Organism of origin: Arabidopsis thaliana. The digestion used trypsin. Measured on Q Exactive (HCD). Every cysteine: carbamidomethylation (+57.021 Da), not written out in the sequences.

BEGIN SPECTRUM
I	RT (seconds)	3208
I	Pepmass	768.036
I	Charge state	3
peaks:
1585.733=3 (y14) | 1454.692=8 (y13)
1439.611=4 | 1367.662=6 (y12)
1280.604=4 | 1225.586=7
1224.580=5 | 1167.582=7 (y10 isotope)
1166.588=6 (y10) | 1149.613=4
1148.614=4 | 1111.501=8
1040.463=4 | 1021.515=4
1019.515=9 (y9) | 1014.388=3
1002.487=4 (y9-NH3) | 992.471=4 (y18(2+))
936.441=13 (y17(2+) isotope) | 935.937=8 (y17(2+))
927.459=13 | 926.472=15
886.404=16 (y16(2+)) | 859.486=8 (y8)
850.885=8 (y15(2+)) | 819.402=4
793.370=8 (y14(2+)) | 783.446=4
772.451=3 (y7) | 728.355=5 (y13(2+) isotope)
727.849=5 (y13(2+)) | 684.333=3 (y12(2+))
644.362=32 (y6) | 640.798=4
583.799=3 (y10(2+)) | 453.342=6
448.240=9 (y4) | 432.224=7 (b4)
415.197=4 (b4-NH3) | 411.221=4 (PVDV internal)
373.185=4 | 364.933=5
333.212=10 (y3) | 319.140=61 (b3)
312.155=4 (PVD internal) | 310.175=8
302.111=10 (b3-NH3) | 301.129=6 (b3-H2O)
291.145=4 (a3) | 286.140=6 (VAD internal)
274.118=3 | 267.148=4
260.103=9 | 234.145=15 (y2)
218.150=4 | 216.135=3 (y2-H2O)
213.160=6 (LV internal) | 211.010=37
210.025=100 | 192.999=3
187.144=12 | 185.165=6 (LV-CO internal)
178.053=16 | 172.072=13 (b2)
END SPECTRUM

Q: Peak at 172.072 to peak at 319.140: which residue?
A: A residue mass of 147.068, that of phenylalanine (F), matches the observed gap of 147.068.

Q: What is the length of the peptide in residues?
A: The peptide has 21 residues.

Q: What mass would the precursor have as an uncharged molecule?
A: Take the m/z, subtract 1.00728, multiply what remains by 3, and you get 2301.086 Da.

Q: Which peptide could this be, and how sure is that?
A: NGFLVADMSSNFCSKPVDVSK - very strong

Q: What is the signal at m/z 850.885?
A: For m/z 850.885, the assignment is y15(2+): the last 15 residues (DMSSNFCSKPVDVSK), charge 2+.